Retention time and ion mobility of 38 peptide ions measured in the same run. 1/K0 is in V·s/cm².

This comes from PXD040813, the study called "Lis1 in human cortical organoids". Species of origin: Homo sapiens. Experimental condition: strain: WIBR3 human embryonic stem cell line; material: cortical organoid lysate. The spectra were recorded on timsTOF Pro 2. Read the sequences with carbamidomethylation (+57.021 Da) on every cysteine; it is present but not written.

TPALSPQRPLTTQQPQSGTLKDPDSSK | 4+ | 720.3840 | 32.9 min | 0.923
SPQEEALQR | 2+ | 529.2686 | 11.3 min | 0.819
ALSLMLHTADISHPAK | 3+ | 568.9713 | 42.7 min | 0.817
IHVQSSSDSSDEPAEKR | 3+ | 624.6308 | 7.8 min | 0.866
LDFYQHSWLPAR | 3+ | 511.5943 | 55.0 min | 0.814
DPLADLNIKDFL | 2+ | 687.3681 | 90.0 min | 0.921
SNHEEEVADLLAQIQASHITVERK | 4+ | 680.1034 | 64.6 min | 0.869
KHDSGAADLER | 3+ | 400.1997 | 3.9 min | 0.700
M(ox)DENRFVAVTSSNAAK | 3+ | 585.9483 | 24.0 min | 0.855
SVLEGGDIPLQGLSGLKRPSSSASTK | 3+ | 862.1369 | 52.9 min | 1.037
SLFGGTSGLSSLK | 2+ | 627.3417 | 52.3 min | 0.955
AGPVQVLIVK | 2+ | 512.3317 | 44.8 min | 0.815
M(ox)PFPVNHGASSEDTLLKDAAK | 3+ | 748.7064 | 39.7 min | 0.978
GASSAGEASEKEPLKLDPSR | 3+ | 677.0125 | 23.0 min | 0.898
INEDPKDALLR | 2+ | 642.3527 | 30.8 min | 0.960
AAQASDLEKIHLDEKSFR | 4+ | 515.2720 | 38.9 min | 0.784
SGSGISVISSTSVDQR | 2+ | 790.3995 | 37.3 min | 1.010
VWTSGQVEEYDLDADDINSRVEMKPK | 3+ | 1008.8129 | 53.7 min | 1.060
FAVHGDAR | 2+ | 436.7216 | 6.7 min | 0.780
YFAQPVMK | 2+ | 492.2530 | 29.5 min | 0.794
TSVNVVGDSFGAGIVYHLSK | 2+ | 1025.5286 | 61.8 min | 1.159
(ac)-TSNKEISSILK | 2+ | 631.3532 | 24.7 min | 0.907
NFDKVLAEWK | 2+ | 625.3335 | 48.8 min | 0.956
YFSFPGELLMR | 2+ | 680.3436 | 74.9 min | 0.941
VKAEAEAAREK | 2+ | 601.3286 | 2.9 min | 0.894
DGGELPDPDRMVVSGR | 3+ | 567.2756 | 45.3 min | 0.791
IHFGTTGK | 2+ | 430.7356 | 9.1 min | 0.739
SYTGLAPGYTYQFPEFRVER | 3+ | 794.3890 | 64.0 min | 0.910
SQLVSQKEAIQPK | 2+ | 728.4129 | 16.5 min | 1.026
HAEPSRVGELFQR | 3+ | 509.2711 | 28.7 min | 0.815
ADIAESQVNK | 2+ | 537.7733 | 11.2 min | 0.831
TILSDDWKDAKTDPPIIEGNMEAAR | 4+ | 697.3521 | 57.0 min | 0.954
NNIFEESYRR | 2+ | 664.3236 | 25.7 min | 0.914
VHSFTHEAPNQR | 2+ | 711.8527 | 7.5 min | 0.929
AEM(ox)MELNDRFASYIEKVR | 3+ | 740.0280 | 54.9 min | 0.939
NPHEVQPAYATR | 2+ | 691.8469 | 10.7 min | 0.932
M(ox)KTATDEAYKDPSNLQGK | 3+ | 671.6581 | 14.8 min | 0.892
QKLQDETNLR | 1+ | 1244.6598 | 12.2 min | 1.519